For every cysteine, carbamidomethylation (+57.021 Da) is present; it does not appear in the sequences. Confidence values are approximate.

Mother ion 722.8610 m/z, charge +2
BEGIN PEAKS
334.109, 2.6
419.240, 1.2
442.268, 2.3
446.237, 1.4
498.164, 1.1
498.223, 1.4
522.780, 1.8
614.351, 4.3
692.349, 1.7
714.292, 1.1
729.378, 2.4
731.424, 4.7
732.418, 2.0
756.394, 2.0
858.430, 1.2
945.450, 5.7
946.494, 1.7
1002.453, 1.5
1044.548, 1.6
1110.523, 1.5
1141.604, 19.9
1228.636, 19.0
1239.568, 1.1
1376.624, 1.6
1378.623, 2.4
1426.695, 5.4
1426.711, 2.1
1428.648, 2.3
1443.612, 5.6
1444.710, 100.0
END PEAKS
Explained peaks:
- 419.240: y3
- 731.424: y6
- 1044.548: y9
- 522.780: y9++
- 1141.604: y10
- 1228.636: y11
- 498.223: b5
- 714.292: b7
- 1444.710: p
Rank 1: TDSPPTDPSKPFR
Probability: 0.99
Mods: none
Chemical formula: C63H97N17O22
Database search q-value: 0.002
Neutral mass: 1443.707 Da
Order taken from the database: T1-D2, T6-D7, P8-K10, P11-R13
Probably co-isolated: GM[+15.9949]EYSEDPEQIK [z=2] - b3 334.109, y5 614.351, y6 729.378, y8 945.450

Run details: Enzymatic digestion was performed using trypsin. The mass spectrometer used for acquisition was timsTOF HT.